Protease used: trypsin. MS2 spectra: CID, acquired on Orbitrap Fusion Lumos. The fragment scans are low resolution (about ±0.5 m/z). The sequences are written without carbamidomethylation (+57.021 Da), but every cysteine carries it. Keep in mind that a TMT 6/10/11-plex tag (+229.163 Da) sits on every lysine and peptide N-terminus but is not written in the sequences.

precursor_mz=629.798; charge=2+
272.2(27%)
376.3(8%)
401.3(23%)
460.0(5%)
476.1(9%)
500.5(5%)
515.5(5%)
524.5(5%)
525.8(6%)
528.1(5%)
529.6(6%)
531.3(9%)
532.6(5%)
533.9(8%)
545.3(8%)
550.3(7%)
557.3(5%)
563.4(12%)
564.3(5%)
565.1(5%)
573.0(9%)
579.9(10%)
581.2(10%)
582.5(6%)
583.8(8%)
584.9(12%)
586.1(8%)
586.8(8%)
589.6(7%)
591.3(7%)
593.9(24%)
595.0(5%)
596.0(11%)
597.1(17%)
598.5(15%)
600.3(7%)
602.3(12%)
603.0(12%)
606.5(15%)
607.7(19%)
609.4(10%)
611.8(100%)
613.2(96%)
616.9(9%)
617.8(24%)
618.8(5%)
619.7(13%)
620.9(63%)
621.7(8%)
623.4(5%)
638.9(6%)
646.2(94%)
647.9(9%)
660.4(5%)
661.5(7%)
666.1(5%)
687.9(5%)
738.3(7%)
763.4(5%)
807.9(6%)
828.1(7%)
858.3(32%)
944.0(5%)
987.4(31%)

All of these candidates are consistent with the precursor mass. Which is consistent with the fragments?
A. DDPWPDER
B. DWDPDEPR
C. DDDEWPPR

B, that is, DWDPDEPR. How many b and y ions match? 2 for A, 7 for B and 3 for C.

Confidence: 0.85
Fragment matches: {"272.2": "y2", "401.3": "y3", "531.3": "b2", "613.2": "y5", "620.9": "precursor-H2O++", "646.2": "b3", "858.3": "b5", "987.4": "b6"}